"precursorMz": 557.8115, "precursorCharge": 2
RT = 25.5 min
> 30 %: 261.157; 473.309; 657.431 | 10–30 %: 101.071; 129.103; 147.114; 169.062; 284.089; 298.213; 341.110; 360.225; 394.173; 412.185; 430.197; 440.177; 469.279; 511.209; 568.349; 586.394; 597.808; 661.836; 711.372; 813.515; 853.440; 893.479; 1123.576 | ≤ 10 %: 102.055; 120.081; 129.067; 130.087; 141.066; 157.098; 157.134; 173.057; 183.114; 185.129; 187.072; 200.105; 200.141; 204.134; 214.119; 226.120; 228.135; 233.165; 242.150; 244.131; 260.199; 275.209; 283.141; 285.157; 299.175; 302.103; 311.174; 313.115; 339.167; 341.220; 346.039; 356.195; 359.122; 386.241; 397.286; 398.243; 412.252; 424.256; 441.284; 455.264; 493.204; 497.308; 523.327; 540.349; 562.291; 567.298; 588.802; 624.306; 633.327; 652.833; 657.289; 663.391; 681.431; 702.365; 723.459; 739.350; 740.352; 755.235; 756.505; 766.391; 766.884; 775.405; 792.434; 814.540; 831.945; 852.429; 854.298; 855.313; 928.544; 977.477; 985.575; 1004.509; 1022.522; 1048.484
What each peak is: a(1) 102.055; y(1)-H2O 129.103; y(1)-NH3 130.087; y(1) 147.114; internal GV 157.098; b(2)-H2O 169.062; internal GD 173.057; b(2) 187.072; y(2) 204.134; internal VGG 214.119; internal GVA 228.135; y(3)-NH3 244.131; y(3) 261.157; b(3)-H2O 284.089; internal AIL 298.213; b(3) 302.103; b(4)-H2O 341.110; internal GVAI 341.220; b(4) 359.122; y(4) 360.225; b(5)-H2O 440.177; y(5) 473.309; b(6)-H2O 511.209; y(6) 586.394; b(7)-H2O 624.306; y(7) 657.431; y(8) 756.505; y(9) 813.515; b(10)-H2O 893.479; y(10) 928.544; y(11) 985.575
Shortlist:
1. EGDGVAILVGGK (confidence 0.99)
Molecular formula: C48H83N13O17; Monoisotopic mass: 1113.6030 Da; Intensity explained: 52%; Neutral mass: 1113.608 Da
Likely also present: LAGGVAVIQVGAATETEMKEKK, charge 4, m/z 558.31; its peaks: b(2) 185.129; b(3) 242.150; y(2) 275.209; b(4) 299.175; b(5) 398.243; b(6) 469.279; b(7) 568.349; y(5) 663.391; b(8) 681.431; y(6) 792.434; y(8) 1022.522; y(9) 1123.576

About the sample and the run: Biological source: Desulfofundulus sp. TPOSR. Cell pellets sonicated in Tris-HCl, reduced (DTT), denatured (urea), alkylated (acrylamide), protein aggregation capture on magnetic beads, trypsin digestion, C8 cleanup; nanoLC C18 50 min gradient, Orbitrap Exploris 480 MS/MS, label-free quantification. Conditions of this sample: strain: TPOSR (DSM 110707); genome: GCF_011393055.1; material: cells; treatment: lactate (20 mM) as electron donor; time: mid-exponential phase. Proteins were subjected to digestion with trypsin. Acquisition: HCD on Orbitrap Exploris 480.